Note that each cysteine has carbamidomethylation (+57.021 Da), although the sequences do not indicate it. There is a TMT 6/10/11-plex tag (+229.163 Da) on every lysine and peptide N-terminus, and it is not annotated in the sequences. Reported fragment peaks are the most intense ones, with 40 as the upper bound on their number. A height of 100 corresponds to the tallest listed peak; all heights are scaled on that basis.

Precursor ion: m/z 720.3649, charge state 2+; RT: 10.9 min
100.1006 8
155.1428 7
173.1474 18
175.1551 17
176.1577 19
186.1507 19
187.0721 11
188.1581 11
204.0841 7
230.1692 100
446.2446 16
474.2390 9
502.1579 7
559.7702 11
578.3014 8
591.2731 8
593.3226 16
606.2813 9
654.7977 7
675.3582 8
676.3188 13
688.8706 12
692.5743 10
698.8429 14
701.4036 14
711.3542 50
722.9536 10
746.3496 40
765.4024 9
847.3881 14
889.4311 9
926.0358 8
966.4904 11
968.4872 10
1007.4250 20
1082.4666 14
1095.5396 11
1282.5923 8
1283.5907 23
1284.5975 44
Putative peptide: DESNATCGK
Confidence: high
Molecular formula: C52[13C]8H100N14[15N]2O22S; Calculated monoisotopic mass: 1438.7128 Da; Precursor error: +1.7 ppm; Matched intensity: 45%; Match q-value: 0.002; From protein: fructose-bisphosphate aldolase (HaLaN_32453, A0A6A0AJL3); Protein positions: 51-59; Precursor neutral mass: 1438.715 Da; Specificity: one end was not made by the enzyme; Order taken from the database: S3-N4, G8-K9
Peak identities:
100.1006 8 ?
155.1428 7 ?
173.1474 18 ?
175.1551 17 ?
176.1577 19 ?
186.1507 19 ?
187.0721 11 ?
188.1581 11 ?
204.0841 7 ?
230.1692 100 cleaved tag
446.2446 16 a_2+
474.2390 9 b_2+
502.1579 7 ?
559.7702 11 ?
578.3014 8 ?
591.2731 8 ?
593.3226 16 y_3+
606.2813 9 ?
654.7977 7 ?
675.3582 8 ?
676.3188 13 ?
688.8706 12 ?
692.5743 10 ?
698.8429 14 ?
701.4036 14 ?
711.3542 50 p-H2O++
722.9536 10 ?
746.3496 40 b_5+
765.4024 9 y_5+
847.3881 14 b_6+
889.4311 9 ?
926.0358 8 ?
966.4904 11 y_7+
968.4872 10 ?
1007.4250 20 b_7+
1082.4666 14 ?
1095.5396 11 y_8+
1282.5923 8 ?
1283.5907 23 ?
1284.5975 44 ?

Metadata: EVs isolated from culture medium; proteins extracted with an exosome protein kit, reduced with DTT, alkylated with iodoacetamide, trypsin digested, C18 desalted, TMT labelled, HPLC fractionated, LC-MS/MS, MaxQuant. Sample conditions: organism: Haematococcus pluvialis; material: extracellular vesicles from culture medium; treatment: high light (350 µmol/m2/s) and sodium acetate (45 mM) stress; extract: exosome protein extraction kit, tryptic peptides; method: TMT labelling, HPLC fractionation, LC-MS/MS. Protease used: trypsin.